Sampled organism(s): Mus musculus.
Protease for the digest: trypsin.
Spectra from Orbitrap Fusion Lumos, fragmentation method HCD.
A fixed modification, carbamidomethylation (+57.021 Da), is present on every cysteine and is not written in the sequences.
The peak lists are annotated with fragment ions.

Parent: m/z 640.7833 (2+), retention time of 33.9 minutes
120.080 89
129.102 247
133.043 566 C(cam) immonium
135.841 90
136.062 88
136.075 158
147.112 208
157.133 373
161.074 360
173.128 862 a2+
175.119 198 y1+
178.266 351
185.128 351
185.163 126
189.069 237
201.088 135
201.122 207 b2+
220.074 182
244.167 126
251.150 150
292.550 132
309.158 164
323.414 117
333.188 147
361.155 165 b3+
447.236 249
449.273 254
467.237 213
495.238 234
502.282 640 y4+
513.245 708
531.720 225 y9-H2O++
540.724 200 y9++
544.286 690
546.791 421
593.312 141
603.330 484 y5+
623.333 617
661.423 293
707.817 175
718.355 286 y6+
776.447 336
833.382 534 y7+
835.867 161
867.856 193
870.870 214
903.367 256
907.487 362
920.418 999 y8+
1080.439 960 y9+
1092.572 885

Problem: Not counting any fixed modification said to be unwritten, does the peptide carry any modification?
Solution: No, there is none to report.

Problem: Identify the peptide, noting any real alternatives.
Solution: SLCSDDTPMVR - 99%